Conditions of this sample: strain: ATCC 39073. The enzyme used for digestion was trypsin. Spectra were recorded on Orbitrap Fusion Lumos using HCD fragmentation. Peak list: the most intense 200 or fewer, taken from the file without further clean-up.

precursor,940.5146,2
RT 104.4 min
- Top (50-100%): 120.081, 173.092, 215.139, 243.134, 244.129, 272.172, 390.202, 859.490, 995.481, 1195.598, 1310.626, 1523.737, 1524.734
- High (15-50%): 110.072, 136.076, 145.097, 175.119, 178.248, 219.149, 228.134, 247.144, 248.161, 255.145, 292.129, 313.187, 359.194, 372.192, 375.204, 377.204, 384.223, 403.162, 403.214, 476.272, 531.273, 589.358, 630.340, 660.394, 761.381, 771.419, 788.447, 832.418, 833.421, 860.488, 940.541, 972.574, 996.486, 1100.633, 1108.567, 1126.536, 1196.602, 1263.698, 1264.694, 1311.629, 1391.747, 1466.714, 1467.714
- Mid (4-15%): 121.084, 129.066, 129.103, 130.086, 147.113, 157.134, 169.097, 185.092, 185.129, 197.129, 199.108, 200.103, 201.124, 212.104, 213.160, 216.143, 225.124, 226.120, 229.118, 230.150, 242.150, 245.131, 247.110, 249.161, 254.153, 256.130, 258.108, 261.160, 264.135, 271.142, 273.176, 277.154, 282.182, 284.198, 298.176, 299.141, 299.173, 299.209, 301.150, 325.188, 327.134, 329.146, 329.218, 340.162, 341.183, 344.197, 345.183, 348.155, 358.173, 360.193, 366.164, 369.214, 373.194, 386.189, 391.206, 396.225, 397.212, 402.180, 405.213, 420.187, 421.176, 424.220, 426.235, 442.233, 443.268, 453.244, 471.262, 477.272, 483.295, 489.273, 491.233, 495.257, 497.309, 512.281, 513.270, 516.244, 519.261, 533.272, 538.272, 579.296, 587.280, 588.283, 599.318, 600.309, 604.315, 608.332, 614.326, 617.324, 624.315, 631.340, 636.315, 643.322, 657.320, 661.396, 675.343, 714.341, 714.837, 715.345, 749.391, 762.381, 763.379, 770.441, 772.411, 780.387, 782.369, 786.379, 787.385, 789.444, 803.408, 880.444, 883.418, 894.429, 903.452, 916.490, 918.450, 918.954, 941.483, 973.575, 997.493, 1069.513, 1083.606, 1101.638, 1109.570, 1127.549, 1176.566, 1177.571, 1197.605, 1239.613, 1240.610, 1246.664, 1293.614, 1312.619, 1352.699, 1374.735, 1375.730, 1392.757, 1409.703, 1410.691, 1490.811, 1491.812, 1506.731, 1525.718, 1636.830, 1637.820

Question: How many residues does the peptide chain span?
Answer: 16 residues in total.

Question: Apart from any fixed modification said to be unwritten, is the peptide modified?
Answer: Negative.

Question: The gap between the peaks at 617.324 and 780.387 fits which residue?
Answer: The separation is 163.063, consistent with tyrosine (Y) at residue mass 163.063.

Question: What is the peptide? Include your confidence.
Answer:
* EIFVQYQLAQALVETK | 0.99

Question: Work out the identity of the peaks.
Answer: y1 (147.11), y2 (248.16), y3 (377.20), y4 (476.27), y5 (589.36), y6 (660.39), y7 (788.45), y8 (859.49), y9 (972.57), y10 (1100.63), y11 (1263.70), y12 (1391.75), y13 (1490.81), b2 (243.13), b3 (390.20), b4 (489.27), b5 (617.32), b6 (780.39), y1-H2O (129.10), y1-NH3 (130.09), y2-H2O (230.15), y3-H2O (359.19), y7-H2O (770.44), y7-NH3 (771.42), y10-NH3 (1083.61), y11-NH3 (1246.66), y12-NH3 (1374.74), b2-H2O (225.12), b3-H2O (372.19), b4-H2O (471.26), b5-H2O (599.32), b5-NH3 (600.31), a2 (215.14), internal AQA (271.14), internal ALV (284.20), internal QLA (313.19), internal FVQ (375.20), internal LAQA (384.22), internal YQL (405.21), internal QYQ (420.19), internal VQYQ (519.26), internal QYQL (533.27), Imm-F (120.08), Imm-Y (136.08), Imm-F iso1 (121.08), a2 iso1 (216.14), b3-H2O iso1 (373.19), b3 iso1 (391.21), y4 iso1 (477.27), y6 iso1 (661.40), y7 iso1 (789.44), y8 iso1 (860.49), y9 iso1 (973.58), y10 iso1 (1101.64), y11 iso1 (1264.69), y12-NH3 iso1 (1375.73), y12 iso1 (1392.76), y13 iso1 (1491.81)
Looks chimeric with: TAALGGVDSLYAMVQMPR (2+), giving b2 (173.09), y1 (175.12), b3 (244.13), y2 (272.17), y3 (403.21), y4 (531.27), y5 (630.34), y6 (761.38), y7 (832.42), y8 (995.48), y9 (1108.57), y10 (1195.60), y11 (1310.63), y12 (1409.70), y13 (1466.71), y14 (1523.74), y15 (1636.83)